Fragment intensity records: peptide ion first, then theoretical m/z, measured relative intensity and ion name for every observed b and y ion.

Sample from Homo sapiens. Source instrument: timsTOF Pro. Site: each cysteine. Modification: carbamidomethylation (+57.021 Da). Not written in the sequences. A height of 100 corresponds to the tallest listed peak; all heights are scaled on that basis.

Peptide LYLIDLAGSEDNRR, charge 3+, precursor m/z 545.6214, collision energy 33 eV
277.155 7 b2
331.220 81 y2
390.239 67 b3
445.263 25 y3
452.715 100 y8++
509.257 81 y9++
560.290 59 y4
566.771 46 y10++
623.313 57 y11++
679.855 64 y12++
689.333 32 y5
761.386 39 y13++
833.386 49 y7
904.423 20 y8
1132.534 41 y10
1245.618 31 y11

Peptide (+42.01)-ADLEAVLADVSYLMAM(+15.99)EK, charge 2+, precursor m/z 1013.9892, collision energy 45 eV
423.191 32 y3
471.209 38 b4
494.228 50 y4
542.246 100 b5
625.268 21 y5
641.314 30 b6
738.352 21 y6
754.398 21 b7
901.416 46 y7
988.448 42 y8
1202.543 18 y10

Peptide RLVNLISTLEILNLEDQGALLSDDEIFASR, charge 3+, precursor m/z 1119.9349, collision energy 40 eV
262.151 52 y2
333.188 81 y3
369.261 61 b3
480.257 53 y4
570.343 89 b10++
593.341 52 y5
626.885 81 b11++
683.427 84 b12++
697.352 63 y13++
709.472 34 b6
722.383 42 y6
740.448 52 b13++
761.381 65 y14++
796.504 51 b7
796.990 36 b14++
818.894 72 y15++
837.410 60 y7
861.512 73 b15++
897.552 50 b8
919.025 77 b16++
939.958 53 y17++
952.437 40 y8
983.054 37 b17++
996.979 44 y18++
1010.636 7 b9
1011.565 100 b18++
1039.469 42 y9
1047.084 50 b19++
1053.521 84 y19++
1103.626 61 b20++
1139.678 26 b10
1152.553 30 y10
1160.168 65 b21++
1203.684 74 b22++
1252.762 36 b11
1261.197 79 b23++
1265.637 45 y11
1336.674 14 y12
1439.774 54 b26++

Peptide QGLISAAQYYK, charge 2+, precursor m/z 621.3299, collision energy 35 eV
299.171 71 b3
473.239 54 y3
570.325 40 b6
601.298 37 y4
641.362 100 b7
672.335 42 y5
743.372 54 y6
830.404 70 y7
943.488 51 y8
1056.572 52 y9
1113.594 62 y10

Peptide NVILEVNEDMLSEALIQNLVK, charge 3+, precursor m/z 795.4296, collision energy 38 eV
327.203 78 b3
414.271 87 y7++
440.287 87 b4
473.308 52 y4
569.329 37 b5
601.367 18 y5
714.451 100 y6
782.441 54 b7
827.535 50 y7
898.572 45 y8
911.483 30 b8
1026.510 45 b9
1027.615 31 y9
1114.647 17 y10
1157.551 39 b10

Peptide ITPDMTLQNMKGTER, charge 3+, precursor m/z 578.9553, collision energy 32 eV
405.209 85 y3
462.231 38 y4
538.779 66 y9++
589.303 67 y10++
590.326 63 y5
654.824 80 y11++
659.307 56 b6
712.337 85 y12++
721.366 76 y6
760.863 76 y13++
811.387 100 y14++
835.409 66 y7
963.468 61 y8
1076.552 22 y9

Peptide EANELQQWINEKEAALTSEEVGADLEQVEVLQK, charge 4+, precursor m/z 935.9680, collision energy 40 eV
388.255 37 y3
422.250 43 y7++
486.772 5 y8++
487.324 22 y4
557.257 29 b5
616.366 43 y5
664.856 46 y12++
685.315 43 b6
714.391 43 y13++
715.435 23 y6
806.884 89 b13++
813.374 33 b7
842.402 71 b14++
843.493 51 y7
877.921 41 b15++
934.463 100 b16++
972.536 12 y8
999.453 57 b8
1085.620 29 y9
1093.024 34 b19++
1112.537 27 b9
1157.545 49 b20++
1200.647 40 y10
1328.622 40 b24++
1328.706 39 y12
1685.859 57 y15

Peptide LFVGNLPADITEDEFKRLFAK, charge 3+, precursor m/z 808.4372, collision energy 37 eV
261.160 25 b2
365.218 23 y3
417.250 19 b4
519.808 21 y8++
531.293 26 b5
634.404 37 y5
644.377 32 b6
692.367 39 y11++
806.422 36 y13++
841.941 50 y14++
890.467 91 y15++
909.567 16 y7
947.009 43 y16++
1004.031 40 y17++
1032.542 100 y18++
1082.076 60 y19++
1139.099 4 b20++
1153.636 20 y9
1155.610 24 y20++
1282.679 19 y10
1383.727 4 y11

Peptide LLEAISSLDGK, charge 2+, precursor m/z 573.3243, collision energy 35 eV
519.277 50 y5
606.309 64 y6
719.393 50 y7
790.430 77 y8
919.473 100 y9
1032.557 36 y10

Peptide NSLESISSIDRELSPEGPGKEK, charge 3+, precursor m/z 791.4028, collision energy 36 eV
315.166 73 b3
421.224 100 y8++
444.209 47 b4
464.740 82 y9++
615.346 95 y6
644.325 38 b6
722.868 89 b13++
841.441 50 y8
864.942 87 y16++
921.484 50 y17++
928.473 24 y9
965.000 62 y18++
1029.521 69 y19++
1086.063 43 y20++
1129.579 78 y21++
1326.701 40 y12